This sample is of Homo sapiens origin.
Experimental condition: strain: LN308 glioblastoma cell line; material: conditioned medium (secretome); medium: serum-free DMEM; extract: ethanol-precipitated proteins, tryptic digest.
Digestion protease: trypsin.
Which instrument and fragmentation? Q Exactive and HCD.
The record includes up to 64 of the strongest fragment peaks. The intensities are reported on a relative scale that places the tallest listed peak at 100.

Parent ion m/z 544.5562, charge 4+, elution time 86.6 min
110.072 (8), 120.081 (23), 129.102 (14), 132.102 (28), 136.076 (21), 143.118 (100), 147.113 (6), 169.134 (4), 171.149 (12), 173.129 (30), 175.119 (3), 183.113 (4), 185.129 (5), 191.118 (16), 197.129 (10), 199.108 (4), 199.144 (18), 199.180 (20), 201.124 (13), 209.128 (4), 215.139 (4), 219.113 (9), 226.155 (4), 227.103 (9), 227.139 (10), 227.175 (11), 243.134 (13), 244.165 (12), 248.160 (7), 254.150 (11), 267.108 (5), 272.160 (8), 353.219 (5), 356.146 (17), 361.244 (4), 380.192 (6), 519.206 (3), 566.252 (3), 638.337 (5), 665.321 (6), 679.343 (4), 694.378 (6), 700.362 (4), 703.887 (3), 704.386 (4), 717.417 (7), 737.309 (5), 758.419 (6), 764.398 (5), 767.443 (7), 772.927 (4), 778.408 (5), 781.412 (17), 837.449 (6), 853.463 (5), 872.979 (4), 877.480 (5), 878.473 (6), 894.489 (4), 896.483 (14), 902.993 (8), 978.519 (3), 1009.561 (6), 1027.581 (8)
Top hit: [Carbamidomethyl]-ITVVDALHEIPVKKGEGAEL
P(correct): 35%
Observed mass: 2174.196 Da
Interpreted peaks:
110.072  Imm-H
132.102  y_1+
143.118  a_1+
243.134  y_2-H2O+
244.165  a_2+
254.150  b_2-H2O+
272.160  b_2+
353.219  b_3-H2O+
380.192  LHE internal
703.887  y_13++
704.386  y_13++ isotope
853.463  y_16++
894.489  y_17-NH3++
902.993  y_17++
1009.561  y_10-H2O+
1027.581  y_10+